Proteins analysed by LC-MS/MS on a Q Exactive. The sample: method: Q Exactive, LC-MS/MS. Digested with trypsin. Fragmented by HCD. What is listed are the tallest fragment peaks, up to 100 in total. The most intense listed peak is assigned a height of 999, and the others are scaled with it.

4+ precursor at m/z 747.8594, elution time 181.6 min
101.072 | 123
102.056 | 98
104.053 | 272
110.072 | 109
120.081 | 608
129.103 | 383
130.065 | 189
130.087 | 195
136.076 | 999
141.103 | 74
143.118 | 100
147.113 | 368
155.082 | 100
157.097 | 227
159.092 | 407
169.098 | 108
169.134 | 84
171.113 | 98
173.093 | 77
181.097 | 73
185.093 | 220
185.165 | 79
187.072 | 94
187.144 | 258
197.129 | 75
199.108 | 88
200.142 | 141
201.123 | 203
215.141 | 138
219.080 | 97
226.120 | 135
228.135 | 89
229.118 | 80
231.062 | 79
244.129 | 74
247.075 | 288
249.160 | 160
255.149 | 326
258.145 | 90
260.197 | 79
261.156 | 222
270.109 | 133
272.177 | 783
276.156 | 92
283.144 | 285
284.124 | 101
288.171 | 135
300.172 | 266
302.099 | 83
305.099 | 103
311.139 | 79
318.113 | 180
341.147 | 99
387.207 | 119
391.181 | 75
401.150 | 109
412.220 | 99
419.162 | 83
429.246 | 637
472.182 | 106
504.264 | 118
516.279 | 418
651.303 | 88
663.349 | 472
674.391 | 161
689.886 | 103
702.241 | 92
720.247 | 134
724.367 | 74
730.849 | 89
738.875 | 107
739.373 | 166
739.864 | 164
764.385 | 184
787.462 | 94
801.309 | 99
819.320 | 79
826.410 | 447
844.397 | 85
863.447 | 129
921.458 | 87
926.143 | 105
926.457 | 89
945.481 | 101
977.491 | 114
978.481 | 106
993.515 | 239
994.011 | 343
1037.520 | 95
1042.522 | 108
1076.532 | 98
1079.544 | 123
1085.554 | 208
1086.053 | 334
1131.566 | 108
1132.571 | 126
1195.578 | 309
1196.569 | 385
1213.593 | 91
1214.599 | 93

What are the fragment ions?
147.113: y1
261.156: y2
429.246: y4
516.279: y5
663.349: y6
826.410: y7
863.447: y15²⁺
993.515: y17²⁺
1085.554: y19²⁺
247.075: b2
318.113: b3
419.162: b4
720.247: b7
819.320: b8
129.103: y1-H2O
130.087: y1-NH3
244.129: y2-NH3
412.220: y4-NH3
401.150: b4-H2O
472.182: b5-H2O
702.241: b7-H2O
801.309: b8-H2O
219.080: a2
302.099: internal-AN[+0.9840]D
102.056: E immonium
104.053: M immonium
120.081: F immonium
136.076: Y immonium
994.011: y17²⁺ isotope
1086.053: y19²⁺ isotope

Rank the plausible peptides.
- MDATAN[+0.9840]DVPSPYEVRGFPTIYFSPANK: firm, 99%